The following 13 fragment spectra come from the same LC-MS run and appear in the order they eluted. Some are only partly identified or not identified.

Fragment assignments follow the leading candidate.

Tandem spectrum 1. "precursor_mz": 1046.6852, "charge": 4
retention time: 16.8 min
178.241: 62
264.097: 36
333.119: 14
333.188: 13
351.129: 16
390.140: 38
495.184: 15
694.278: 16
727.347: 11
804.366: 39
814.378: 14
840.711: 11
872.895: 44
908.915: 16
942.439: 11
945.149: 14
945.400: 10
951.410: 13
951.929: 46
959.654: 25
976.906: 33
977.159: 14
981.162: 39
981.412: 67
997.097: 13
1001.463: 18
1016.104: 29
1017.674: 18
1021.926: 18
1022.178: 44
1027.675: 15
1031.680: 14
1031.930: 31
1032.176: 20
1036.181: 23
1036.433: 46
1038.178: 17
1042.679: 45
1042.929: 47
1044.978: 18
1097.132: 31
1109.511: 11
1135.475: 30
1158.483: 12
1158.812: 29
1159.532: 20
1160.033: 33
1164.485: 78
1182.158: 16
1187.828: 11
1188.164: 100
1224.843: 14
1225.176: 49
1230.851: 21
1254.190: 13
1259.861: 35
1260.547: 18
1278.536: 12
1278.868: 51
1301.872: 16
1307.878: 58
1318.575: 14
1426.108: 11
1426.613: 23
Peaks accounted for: 333.19 -> y(3)+ +SAR; 727.35 -> y(6)+ +HQE; 814.38 -> y(7)+ +S; 942.44 -> y(8)+ +Q; 804.37 -> y(15)++; 872.90 -> y(16)++ +H; 951.93 -> y(18)++ +SA; 1001.46 -> y(19)++ +V; 1044.98 -> y(20)++ +S; 1159.53 -> y(22)++ +TQ; 840.71 -> y(24)+++ +SD; 1426.11 -> y(27)++ +SED; 1187.83 -> y(34)+++; 1278.54 -> y(37)+++ +GSQ; 264.10 -> b(2)+ +[Carbamyl]-GY; 351.13 -> b(3)+ +S; 495.18 -> b(5)+ +GS; 694.28 -> b(7)+ +QA; 333.12 -> b(3)-H2O+; 390.14 -> b(4)-H2O+; 1160.03 -> y(22)++ M+1; 1278.87 -> y(37)+++ M+1; 1426.61 -> y(27)++ M+1
Match: [Carbamyl]-GYSGSQASDNEGHSEDSDTQSVSAHGQAGSHQQSHQESAR - 0.40
Observed mass: 4182.712 Da

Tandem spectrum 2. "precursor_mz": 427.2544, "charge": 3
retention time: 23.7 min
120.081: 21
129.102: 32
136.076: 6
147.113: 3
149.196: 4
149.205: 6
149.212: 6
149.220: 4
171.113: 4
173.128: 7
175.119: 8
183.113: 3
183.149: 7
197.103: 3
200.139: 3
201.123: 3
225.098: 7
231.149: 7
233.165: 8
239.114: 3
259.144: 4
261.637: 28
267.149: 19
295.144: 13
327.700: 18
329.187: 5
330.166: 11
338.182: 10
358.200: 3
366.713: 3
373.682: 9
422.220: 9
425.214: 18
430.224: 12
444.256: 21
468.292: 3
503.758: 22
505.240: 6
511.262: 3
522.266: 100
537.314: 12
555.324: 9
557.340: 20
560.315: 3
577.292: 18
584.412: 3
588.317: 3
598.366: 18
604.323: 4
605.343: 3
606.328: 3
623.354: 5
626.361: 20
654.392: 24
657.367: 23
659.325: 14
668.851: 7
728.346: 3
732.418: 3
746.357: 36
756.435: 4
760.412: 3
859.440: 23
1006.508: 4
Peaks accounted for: 444.26 -> y(4)+; 557.34 -> y(5)+ +L; 654.39 -> y(6)+ +P; 327.70 -> y(6)++; 468.29 -> b(4)+; 555.32 -> b(5)+ +S; 626.36 -> b(6)+ +A; 338.18 -> b(3)-NH3+; 537.31 -> b(5)-H2O+; 598.37 -> a(6)+
Match: RPTLSAPLARPT - 0.90
Observed mass: 1278.741 Da; Order not fixed by the main ion series: R1-L4, A9-T12

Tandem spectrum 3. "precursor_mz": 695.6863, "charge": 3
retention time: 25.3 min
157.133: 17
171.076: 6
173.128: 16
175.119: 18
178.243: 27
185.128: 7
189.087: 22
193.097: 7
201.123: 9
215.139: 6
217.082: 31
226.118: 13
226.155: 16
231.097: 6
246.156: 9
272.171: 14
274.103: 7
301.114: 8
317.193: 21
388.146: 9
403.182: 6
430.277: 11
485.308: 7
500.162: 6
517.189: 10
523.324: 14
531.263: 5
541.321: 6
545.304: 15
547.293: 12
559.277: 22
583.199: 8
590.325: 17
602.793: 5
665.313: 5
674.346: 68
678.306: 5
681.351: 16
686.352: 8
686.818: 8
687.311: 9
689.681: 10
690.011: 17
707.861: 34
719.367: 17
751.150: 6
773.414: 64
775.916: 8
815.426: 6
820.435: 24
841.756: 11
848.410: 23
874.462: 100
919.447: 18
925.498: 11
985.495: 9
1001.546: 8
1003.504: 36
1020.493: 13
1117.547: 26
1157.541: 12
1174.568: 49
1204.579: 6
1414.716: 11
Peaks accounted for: 175.12 -> y(1)+ +R; 590.33 -> y(5)+; 719.37 -> y(6)+ +E; 848.41 -> y(7)+ +E; 919.45 -> y(8)+ +A; 1020.49 -> y(9)+ +T; 1117.55 -> y(10)+ +P; 559.28 -> y(10)++; 1204.58 -> y(11)+ +S; 602.79 -> y(11)++; 1414.72 -> y(13)+ +PL; 707.86 -> y(13)++; 820.44 -> y(15)++ +PK; 226.12 -> b(2)-H2O+; 689.68 -> p-H2O+++; 690.01 -> p-NH3+++; 523.32 -> PKPLS internal
Match: [Carbamyl]-SLSDPKPLSPTAEESAKER - 0.80
Observed mass: 2084.037 Da

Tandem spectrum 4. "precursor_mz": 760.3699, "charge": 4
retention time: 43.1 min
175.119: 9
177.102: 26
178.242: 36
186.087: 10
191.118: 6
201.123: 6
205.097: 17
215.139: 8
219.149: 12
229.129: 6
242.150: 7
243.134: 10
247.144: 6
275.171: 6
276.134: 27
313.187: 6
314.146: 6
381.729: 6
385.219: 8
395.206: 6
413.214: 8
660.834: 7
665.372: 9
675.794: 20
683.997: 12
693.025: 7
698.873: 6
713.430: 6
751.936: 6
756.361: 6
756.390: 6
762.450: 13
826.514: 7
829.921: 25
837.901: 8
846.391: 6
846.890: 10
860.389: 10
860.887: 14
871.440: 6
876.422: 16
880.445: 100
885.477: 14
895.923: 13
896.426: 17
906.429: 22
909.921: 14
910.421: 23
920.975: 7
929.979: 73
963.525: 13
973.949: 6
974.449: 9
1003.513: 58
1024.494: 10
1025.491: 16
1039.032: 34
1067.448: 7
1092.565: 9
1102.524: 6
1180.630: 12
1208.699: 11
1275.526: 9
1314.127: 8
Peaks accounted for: 762.45 -> y(6)+; 381.73 -> y(6)++; 963.53 -> y(9)+ +GGS; 896.43 -> y(16)++; 186.09 -> b(3)+ +AGG; 314.15 -> b(5)+ +AG; 413.21 -> b(6)+ +V; 395.21 -> b(6)-H2O+; 385.22 -> a(6)+
Match: AGGAGVPAFYTPTGYGTLVQEGGSPIKYNK plus a calcium ion in place of two protons (+37.947 Da), site not determined - 0.40
Observed mass: 3037.450 Da

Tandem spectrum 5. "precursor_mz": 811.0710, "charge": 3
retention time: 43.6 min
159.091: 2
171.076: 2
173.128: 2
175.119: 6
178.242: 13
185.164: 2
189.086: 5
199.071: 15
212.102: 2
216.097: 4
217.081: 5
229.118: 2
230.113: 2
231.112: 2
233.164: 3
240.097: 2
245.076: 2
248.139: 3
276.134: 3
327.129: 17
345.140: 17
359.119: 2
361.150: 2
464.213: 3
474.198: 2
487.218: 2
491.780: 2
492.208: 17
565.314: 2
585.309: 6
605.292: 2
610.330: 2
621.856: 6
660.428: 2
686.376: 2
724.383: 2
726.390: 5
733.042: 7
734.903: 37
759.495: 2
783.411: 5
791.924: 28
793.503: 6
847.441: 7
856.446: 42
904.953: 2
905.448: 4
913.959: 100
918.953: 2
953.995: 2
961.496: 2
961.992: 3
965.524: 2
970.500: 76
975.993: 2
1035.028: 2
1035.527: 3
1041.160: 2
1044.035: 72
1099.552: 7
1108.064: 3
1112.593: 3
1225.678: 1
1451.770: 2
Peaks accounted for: 175.12 -> y(1)+ +R; 585.31 -> y(5)+; 491.78 -> y(8)++ +QLR; 565.31 -> y(9)++ +F; 621.86 -> y(10)++ +L; 686.38 -> y(11)++ +E; 734.90 -> y(12)++ +P; 791.92 -> y(13)++ +N; 856.45 -> y(14)++ +E; 913.96 -> y(15)++ +D; 970.50 -> y(16)++ +I; 1044.04 -> y(17)++ +F; 1108.06 -> y(18)++ +Q; 217.08 -> b(2)+ +DT; 345.14 -> b(3)+ +Q; 492.21 -> b(4)+ +F; 605.29 -> b(5)+ +I; 724.38 -> y(6)-NH3+; 965.52 -> y(8)-NH3+; 1112.59 -> y(9)-NH3+; 1225.68 -> y(10)-NH3+; 1451.77 -> y(12)-NH3+; 726.39 -> y(12)-NH3++; 783.41 -> y(13)-NH3++; 847.44 -> y(14)-H2O++; 904.95 -> y(15)-H2O++; 905.45 -> y(15)-NH3++; 961.50 -> y(16)-H2O++; 961.99 -> y(16)-NH3++; 1035.03 -> y(17)-H2O++; 1035.53 -> y(17)-NH3++; 1099.55 -> y(18)-NH3++; 199.07 -> b(2)-H2O+; 327.13 -> b(3)-H2O+; 474.20 -> b(4)-H2O+; 189.09 -> a(2)+; 464.21 -> a(4)+; 212.10 -> NP internal; 229.12 -> ID internal; 230.11 -> TQ internal; 245.08 -> DE internal; 248.14 -> QF-CO internal; 276.13 -> QF internal; 359.12 -> DEN internal
Match: DTQFIDENPELFQLRPAQNR - 0.99
Observed mass: 2430.191 Da; Order not fixed by the main ion series: D1-T2, Q13-R15, P16-N19

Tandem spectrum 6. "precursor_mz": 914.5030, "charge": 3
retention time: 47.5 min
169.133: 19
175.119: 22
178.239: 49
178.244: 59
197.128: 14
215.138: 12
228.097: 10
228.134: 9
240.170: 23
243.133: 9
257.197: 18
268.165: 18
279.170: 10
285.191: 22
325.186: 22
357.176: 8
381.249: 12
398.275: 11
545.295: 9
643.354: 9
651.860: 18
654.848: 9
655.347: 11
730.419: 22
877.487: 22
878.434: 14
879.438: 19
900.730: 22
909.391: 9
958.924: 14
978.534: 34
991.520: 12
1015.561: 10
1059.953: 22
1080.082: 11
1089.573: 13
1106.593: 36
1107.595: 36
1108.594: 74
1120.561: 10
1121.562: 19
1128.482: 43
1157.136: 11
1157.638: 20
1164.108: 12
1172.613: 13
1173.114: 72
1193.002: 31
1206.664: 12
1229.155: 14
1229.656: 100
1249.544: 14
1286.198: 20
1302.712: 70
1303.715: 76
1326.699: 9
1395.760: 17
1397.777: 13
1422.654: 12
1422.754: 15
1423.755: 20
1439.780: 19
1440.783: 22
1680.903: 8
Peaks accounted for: 175.12 -> y(1)+ +R; 730.42 -> y(6)+; 877.49 -> y(7)+ +F; 978.53 -> y(8)+ +T; 1106.59 -> y(9)+ +Q; 1302.71 -> y(11)+ +PV; 651.86 -> y(11)++; 1172.61 -> y(20)++; 1229.16 -> y(21)++ +L; 285.19 -> b(2)+ +K[Carbamyl]L; 398.28 -> b(3)+ +L; 1326.70 -> b(11)+; 1439.78 -> b(12)+ +I; 1089.57 -> y(9)-NH3+; 1397.78 -> y(12)-H2O+; 1164.11 -> y(20)-NH3++; 268.17 -> b(2)-NH3+; 381.25 -> b(3)-NH3+; 654.85 -> b(11)-H2O++; 1422.75 -> b(12)-NH3+; 257.20 -> a(2)+; 325.19 -> PVQ internal; 655.35 -> b(11)-H2O++ M+1; 1107.60 -> y(9)+ M+1; 1303.72 -> y(11)+ M+1; 1423.76 -> b(12)-NH3+ M+1; 1440.78 -> b(12)+ M+1
Match: K[Carbamyl]LLEGEENRITIPVQTFSNLQIR - 0.25; else [Carbamyl]-KLLEGEENRITIPVQTFSNLQIR - 0.10
These differ only in where the modification sits.
Observed mass: 2740.487 Da

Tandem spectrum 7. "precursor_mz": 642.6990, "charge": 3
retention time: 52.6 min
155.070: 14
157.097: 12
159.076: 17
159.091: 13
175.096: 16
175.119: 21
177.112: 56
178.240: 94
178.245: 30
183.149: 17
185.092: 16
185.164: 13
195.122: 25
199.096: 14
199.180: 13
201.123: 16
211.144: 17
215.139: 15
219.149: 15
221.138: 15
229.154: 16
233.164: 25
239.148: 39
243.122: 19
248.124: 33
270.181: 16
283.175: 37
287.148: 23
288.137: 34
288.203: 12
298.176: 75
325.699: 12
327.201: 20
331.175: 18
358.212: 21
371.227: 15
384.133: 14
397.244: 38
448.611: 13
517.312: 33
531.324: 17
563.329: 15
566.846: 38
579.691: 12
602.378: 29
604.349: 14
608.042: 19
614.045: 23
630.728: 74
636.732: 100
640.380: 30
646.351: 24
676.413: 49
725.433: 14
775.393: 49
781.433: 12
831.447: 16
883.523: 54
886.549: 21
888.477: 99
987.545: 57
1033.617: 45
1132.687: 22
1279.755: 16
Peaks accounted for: 248.12 -> y(3)+ +TGA; 563.33 -> b(5)+; 676.41 -> b(6)+ +I; 886.55 -> b(8)+ +PL; 1033.62 -> b(9)+ +F; 517.31 -> b(9)++; 1132.69 -> b(10)+ +V; 566.85 -> b(10)++; 1279.76 -> b(11)+ +F; 640.38 -> b(11)++; 725.43 -> b(13)++ +IG
Match: KHPSLIPLFVFIGTGATGA - 0.90
Observed mass: 1925.075 Da; Order not fixed by the main ion series: K1-L5, P7-L8, I12-G13, T14-A16, T17-A19

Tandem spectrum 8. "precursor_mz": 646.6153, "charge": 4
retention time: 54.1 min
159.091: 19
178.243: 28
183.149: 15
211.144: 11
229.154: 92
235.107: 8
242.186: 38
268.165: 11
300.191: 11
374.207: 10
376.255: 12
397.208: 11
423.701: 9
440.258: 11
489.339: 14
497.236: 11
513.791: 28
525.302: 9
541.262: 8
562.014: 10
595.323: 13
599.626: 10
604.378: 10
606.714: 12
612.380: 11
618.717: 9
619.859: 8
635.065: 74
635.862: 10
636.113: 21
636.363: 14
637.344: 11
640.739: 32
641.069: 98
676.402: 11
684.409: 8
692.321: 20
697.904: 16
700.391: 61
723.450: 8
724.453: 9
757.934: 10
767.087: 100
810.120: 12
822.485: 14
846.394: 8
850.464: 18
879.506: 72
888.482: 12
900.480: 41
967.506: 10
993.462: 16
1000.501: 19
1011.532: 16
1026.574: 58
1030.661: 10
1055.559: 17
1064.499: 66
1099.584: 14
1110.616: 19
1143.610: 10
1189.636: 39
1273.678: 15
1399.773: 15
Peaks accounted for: nothing assigned
Match: none found
Observed mass: 2582.432 Da

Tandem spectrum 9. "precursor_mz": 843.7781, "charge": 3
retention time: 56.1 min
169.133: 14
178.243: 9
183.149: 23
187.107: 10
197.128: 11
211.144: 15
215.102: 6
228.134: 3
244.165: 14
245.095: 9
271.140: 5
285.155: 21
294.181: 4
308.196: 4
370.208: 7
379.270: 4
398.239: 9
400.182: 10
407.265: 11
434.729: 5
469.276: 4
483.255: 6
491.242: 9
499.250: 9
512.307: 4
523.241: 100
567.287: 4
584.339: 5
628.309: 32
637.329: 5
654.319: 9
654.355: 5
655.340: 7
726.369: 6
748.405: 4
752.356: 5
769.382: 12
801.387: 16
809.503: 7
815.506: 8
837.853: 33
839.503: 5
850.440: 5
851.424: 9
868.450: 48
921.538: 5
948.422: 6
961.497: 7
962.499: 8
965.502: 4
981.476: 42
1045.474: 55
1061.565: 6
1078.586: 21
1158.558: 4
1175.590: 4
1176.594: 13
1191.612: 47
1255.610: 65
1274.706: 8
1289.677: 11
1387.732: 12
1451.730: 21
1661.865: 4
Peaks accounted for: 567.29 -> y(5)+; 654.32 -> y(6)+ +S; 801.39 -> y(7)+ +F; 948.42 -> y(8)+ +M[Oxidation]; 1045.47 -> y(9)+ +P; 523.24 -> y(9)++; 1158.56 -> y(10)+ +L; 1255.61 -> y(11)+ +P; 628.31 -> y(11)++; 1451.73 -> y(13)+ +PV; 726.37 -> y(13)++; 1661.87 -> y(15)+ +PI; 215.10 -> b(2)+ +DV; 400.18 -> b(4)+ +GQ; 499.25 -> b(5)+ +V; 655.34 -> b(7)+ +GV; 769.38 -> b(8)+ +N; 868.45 -> b(9)+ +V; 965.50 -> b(10)+ +P; 1078.59 -> b(11)+ +I; 1274.71 -> b(13)+ +PV; 981.48 -> y(9)-CH4SO+; 491.24 -> y(9)-CH4SO++; 1191.61 -> y(11)-CH4SO+; 1387.73 -> y(13)-CH4SO+; 637.33 -> b(7)-H2O+; 752.36 -> b(8)-NH3+; 850.44 -> b(9)-H2O+; 851.42 -> b(9)-NH3+; 1061.57 -> b(11)-NH3+; 187.11 -> a(2)+; 169.13 -> VP-CO internal; 183.15 -> PI-CO internal; 197.13 -> VP internal; 211.14 -> PI internal; 228.13 -> QV internal; 245.10 -> PM[Oxidation] internal; 271.14 -> GVN internal; 285.16 -> VGQ internal; 294.18 -> PVP internal; 308.20 -> PIP internal; 370.21 -> VGVN internal; 407.27 -> VPIP internal
Match: DVGQVGVNVPIPVPLPM[Oxidation]FSFTGSR - 0.98
Observed mass: 2528.312 Da; Order not fixed by the main ion series: D1-V2, G3-Q4, G6-V7, P12-V13, F20-R24

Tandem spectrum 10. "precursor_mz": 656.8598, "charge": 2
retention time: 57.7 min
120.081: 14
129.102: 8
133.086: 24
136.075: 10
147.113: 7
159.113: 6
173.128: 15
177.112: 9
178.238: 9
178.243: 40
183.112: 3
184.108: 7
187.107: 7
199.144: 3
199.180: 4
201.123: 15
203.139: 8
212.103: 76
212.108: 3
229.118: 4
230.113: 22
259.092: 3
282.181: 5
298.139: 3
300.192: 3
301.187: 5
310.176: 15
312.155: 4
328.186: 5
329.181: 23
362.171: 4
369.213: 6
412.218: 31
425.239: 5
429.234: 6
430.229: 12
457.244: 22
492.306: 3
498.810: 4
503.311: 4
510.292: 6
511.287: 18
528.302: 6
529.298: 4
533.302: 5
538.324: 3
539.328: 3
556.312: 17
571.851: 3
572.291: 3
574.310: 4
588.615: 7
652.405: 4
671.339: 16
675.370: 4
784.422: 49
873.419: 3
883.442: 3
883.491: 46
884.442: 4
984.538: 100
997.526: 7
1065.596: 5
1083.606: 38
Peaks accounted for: 147.11 -> y(1)+ +K; 310.18 -> y(2)+ +Y; 457.24 -> y(3)+ +F; 556.31 -> y(4)+ +V; 671.34 -> y(5)+ +D; 784.42 -> y(6)+ +I; 883.49 -> y(7)+ +V; 984.54 -> y(8)+ +T; 1083.61 -> y(9)+ +V; 230.11 -> b(2)+ +[Carbamyl]-SV; 329.18 -> b(3)+ +V; 430.23 -> b(4)+ +T; 529.30 -> b(5)+ +V; 129.10 -> y(1)-H2O+; 1065.60 -> y(9)-H2O+; 533.30 -> y(9)-H2O++; 212.10 -> b(2)-H2O+; 412.22 -> b(4)-H2O+; 511.29 -> b(5)-H2O+; 301.19 -> a(3)+; 173.13 -> VT-CO internal; 183.11 -> VT-H2O internal; 199.14 -> VV internal; 201.12 -> VT internal; 229.12 -> ID internal; 282.18 -> VVT-H2O internal; 300.19 -> VVT internal; 328.19 -> VID internal; 362.17 -> DVF internal; 429.23 -> TVID internal; 120.08 -> imm(F); 136.08 -> imm(Y)
Match: [Carbamyl]-SVVTVIDVFYK - 0.85
Observed mass: 1311.705 Da; Order not fixed by the main ion series: S1-V2

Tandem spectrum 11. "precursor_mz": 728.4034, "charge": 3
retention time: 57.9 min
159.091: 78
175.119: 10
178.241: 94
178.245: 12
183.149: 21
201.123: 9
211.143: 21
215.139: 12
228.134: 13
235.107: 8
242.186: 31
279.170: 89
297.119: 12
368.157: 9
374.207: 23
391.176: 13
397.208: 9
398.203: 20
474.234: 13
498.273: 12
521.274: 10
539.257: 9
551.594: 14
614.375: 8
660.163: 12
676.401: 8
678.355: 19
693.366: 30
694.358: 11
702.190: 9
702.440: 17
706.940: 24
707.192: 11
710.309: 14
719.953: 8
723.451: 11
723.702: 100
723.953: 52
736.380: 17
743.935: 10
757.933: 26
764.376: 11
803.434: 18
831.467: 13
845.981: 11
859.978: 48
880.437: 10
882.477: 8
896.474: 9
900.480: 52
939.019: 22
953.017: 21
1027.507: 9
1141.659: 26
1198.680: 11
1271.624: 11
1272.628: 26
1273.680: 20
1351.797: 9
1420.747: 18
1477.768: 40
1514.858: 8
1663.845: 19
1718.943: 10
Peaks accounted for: 279.17 -> y(2)+ +FL; 242.19 -> b(2)+ +LK; 1141.66 -> b(10)+; 1351.80 -> b(12)+ +PL; 676.40 -> b(12)++; 1514.86 -> b(13)+ +Y; 757.93 -> b(13)++; 831.47 -> b(14)++ +F; 1718.94 -> b(15)+ +G; 859.98 -> b(15)++; 953.02 -> b(16)++ +W; 368.16 -> YFG internal; 374.21 -> PLY internal; 391.18 -> FGW internal; 397.21 -> PGLE internal; 521.27 -> PLYF internal; 764.38 -> PLYFGW internal; 159.09 -> imm(W)
Match: LKPGLEKDFLPLYFGWFL - 0.90
Observed mass: 2182.188 Da; Order not fixed by the main ion series: L1-K2, P3-L10, P11-L12, F17-L18

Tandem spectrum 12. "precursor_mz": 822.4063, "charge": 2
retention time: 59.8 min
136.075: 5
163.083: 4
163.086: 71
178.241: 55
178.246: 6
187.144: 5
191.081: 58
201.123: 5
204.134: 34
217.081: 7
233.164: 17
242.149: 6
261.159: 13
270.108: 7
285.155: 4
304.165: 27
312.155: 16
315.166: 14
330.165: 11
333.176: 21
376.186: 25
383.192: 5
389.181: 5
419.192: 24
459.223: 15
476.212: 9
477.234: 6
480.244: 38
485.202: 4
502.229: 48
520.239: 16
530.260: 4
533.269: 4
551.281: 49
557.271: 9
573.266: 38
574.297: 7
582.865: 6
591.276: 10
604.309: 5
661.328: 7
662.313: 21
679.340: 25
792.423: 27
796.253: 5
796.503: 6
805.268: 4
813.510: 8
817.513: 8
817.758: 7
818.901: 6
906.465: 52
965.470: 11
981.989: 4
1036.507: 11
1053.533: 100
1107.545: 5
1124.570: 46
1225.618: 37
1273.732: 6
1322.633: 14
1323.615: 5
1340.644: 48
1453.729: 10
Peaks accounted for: 204.13 -> y(2)+ +GK; 333.18 -> y(3)+ +E; 480.24 -> y(4)+ +F; 551.28 -> y(5)+ +A; 679.34 -> y(6)+ +Q; 792.42 -> y(7)+ +L; 906.47 -> y(8)+ +N; 1053.53 -> y(9)+ +F; 1124.57 -> y(10)+ +A; 1225.62 -> y(11)+ +T; 1340.64 -> y(12)+ +D; 1453.73 -> y(13)+ +L; 191.08 -> b(1)+ +[Carbamyl]-F; 304.17 -> b(2)+ +L; 419.19 -> b(3)+ +D; 520.24 -> b(4)+ +T; 591.28 -> b(5)+ +A; 965.47 -> b(8)+ +FNL; 315.17 -> y(3)-H2O+; 533.27 -> y(5)-H2O+; 661.33 -> y(6)-H2O+; 662.31 -> y(6)-NH3+; 1036.51 -> y(9)-NH3+; 1107.55 -> y(10)-NH3+; 604.31 -> y(11)-H2O++; 1322.63 -> y(12)-H2O+; 1323.62 -> y(12)-NH3+; 502.23 -> b(4)-H2O+; 573.27 -> b(5)-H2O+; 163.09 -> a(1)+; 217.08 -> DT internal; 242.15 -> LQ internal; 312.16 -> LDT-H2O internal; 330.17 -> LDT internal; 476.21 -> QAFE internal
Match: [Carbamyl]-FLDTAFNLQAFEGK - 0.90
Observed mass: 1642.798 Da; Order not fixed by the main ion series: G13-K14

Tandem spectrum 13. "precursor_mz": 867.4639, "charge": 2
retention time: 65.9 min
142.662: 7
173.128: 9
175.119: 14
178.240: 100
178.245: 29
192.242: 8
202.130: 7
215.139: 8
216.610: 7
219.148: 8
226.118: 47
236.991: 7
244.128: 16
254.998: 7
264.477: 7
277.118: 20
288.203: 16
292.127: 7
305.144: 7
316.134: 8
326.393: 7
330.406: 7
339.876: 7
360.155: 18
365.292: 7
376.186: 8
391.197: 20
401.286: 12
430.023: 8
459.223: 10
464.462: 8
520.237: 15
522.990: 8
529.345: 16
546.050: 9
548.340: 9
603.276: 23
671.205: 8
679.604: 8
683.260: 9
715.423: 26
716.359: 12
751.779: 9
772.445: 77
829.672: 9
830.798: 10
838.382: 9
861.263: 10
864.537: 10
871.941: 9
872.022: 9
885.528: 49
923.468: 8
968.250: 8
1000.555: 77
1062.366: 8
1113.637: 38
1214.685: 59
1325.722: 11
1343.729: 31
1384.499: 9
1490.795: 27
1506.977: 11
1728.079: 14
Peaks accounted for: 175.12 -> y(1)+ +R; 288.20 -> y(2)+ +L; 401.29 -> y(3)+ +L; 529.35 -> y(4)+ +Q; 715.42 -> y(5)+ +W; 772.45 -> y(6)+ +G; 885.53 -> y(7)+ +I; 1000.56 -> y(8)+ +D; 1113.64 -> y(9)+ +L; 1214.69 -> y(10)+ +T; 1343.73 -> y(11)+ +E; 1490.80 -> y(12)+ +F; 244.13 -> b(2)+ +[Carbamyl]-TV; 391.20 -> b(3)+ +F; 520.24 -> b(4)+ +E; 1325.72 -> y(11)-H2O+; 226.12 -> b(2)-H2O+; 603.28 -> b(5)-H2O+; 716.36 -> b(6)-H2O+; 215.14 -> TL internal; 277.12 -> FE internal; 376.19 -> VFE internal
Match: [Carbamyl]-TVFETLDIGWQLLR - 0.85
Observed mass: 1732.913 Da; Order not fixed by the main ion series: T1-V2

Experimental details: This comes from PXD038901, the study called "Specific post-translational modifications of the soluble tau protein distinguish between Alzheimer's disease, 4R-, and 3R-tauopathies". The analysed material came from Homo sapiens. Sample details: material: post mortem brain cortex. The proteins were cleaved with trypsin. Mass spectrometer: Orbitrap Fusion Lumos. Fragmentation method: HCD.